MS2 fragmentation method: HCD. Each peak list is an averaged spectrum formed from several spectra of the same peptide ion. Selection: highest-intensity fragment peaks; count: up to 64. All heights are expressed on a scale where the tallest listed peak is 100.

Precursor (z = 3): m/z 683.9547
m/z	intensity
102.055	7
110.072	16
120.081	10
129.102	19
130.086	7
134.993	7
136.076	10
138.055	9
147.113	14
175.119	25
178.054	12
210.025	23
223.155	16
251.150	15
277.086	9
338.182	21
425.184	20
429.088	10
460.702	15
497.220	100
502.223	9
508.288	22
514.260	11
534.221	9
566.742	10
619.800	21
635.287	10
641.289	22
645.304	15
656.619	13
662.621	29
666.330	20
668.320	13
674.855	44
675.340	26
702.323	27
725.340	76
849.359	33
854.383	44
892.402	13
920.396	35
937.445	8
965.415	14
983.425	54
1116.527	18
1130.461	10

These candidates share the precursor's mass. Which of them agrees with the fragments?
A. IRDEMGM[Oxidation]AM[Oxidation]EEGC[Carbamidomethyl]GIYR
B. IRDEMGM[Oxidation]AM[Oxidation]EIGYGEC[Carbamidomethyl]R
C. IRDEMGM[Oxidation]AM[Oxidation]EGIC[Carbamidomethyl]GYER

Choice A (IRDEMGM[Oxidation]AM[Oxidation]EEGC[Carbamidomethyl]GIYR).

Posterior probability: 95%
Fragment ions: 175.119 = y1; 338.182 = y2; 508.288 = y4; 668.320 = y5; 725.340 = y6; 854.383 = y7; 983.425 = y8; 1130.461 = y9; 514.260 = b4; 645.304 = b5; 702.323 = b6; 849.359 = b7; 425.184 = b7++; 920.396 = b8; 460.702 = b8++; 534.221 = b9++; 965.415 = y8-H2O; 892.402 = a8; 662.621 = precursor-CH4SO+++; 277.086 = internal M[Oxidation]E; 102.055 = imm E; 136.076 = imm Y